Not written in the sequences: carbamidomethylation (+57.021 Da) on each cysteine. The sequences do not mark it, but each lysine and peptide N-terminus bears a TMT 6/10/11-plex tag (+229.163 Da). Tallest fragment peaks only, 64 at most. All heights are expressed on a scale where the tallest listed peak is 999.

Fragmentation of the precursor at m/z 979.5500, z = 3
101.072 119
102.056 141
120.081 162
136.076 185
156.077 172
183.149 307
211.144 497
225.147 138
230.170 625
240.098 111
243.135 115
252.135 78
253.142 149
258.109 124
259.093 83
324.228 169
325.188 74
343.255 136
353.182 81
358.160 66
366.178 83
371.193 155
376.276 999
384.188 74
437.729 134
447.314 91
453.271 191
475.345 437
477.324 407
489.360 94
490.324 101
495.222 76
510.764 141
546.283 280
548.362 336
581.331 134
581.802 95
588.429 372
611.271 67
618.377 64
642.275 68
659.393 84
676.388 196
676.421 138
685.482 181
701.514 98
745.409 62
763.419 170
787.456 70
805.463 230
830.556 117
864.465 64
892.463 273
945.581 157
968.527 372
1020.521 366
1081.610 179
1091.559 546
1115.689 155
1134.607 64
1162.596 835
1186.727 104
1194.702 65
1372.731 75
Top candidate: IFGESEQAAPLIEQLIYEQATK
Confidence: 90%
Competing matches: -
Chemical formula: C128[13C]8H216N28[15N]2O41; Matched intensity: 71%; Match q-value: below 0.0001; Precursor neutral mass: 2935.628 Da; Order not fixed by the main ion series: G3-E4, P10-L11, I12-Q14
Assigned peaks: 101.072 imm Q, 102.056 imm E, 120.081 imm F, 136.076 imm Y, 183.149 internal-PL-28, 211.144 internal-PL, 230.170 tag ion, 240.098 internal-EQ-18, 243.135 internal-IE, 258.109 internal-EQ, 324.228 internal-PLI, 343.255 b1, 353.182 internal-IEQ-18, 371.193 internal-IEQ, 376.276 y1, 453.271 internal-PLIE, 477.324 y2, 490.324 b2, 548.362 y3, 581.331 internal-PLIEQ, 659.393 y4-17, 676.388 b4, 676.421 y4, 745.409 b5-18, 763.419 b5, 787.456 y5-18, 805.463 y5, 864.465 a6, 892.463 b6, 968.527 y6, 1020.521 b7, 1081.610 y7, 1091.559 b8, 1134.607 a9, 1162.596 b9, 1194.702 y8, 1372.731 b11

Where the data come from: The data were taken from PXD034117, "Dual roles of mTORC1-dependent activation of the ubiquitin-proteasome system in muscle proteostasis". Species: Mus musculus. The sample: material: skeletal muscle. The proteins underwent trypsin digestion. The mass spectrometer was Q Exactive HF.